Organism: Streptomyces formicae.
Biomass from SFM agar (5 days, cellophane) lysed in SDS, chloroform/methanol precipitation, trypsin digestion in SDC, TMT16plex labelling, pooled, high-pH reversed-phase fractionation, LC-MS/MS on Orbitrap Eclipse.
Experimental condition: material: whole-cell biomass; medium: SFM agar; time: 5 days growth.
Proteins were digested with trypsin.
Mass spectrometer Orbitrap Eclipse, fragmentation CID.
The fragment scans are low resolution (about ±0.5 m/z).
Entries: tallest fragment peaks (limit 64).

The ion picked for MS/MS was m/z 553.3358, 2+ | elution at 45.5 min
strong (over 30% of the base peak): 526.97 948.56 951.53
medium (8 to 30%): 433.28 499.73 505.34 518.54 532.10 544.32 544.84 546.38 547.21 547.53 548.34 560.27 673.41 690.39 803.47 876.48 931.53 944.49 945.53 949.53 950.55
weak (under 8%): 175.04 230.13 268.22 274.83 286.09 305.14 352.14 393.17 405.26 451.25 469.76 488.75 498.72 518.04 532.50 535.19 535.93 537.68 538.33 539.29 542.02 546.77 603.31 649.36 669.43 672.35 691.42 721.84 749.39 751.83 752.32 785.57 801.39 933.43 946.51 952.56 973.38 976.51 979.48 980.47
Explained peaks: y1 at 175.04 | y2-NH3 at 286.09 | a1 at 405.26 | b1 at 433.28 | precursor-H2O++ at 544.32 | b2 at 546.38 | y5 at 560.27 | b3 at 603.31 | b4-H2O at 672.35 | y6 at 673.41 | b4 at 690.39 | b4 M+1 at 691.42 | b5-H2O at 785.57 | b5 at 803.47 | b6 at 931.53
Sequences that fit:
1. [+304.2071]-QIGSIQR [near certain]
Theoretical neutral mass: 1104.6576 Da
Matched intensity: 22%
Source protein: Phage integrase family protein (KY5_2584, A0A291Q7M3)
Protein positions: 127-133
Measured neutral mass: 1104.657 Da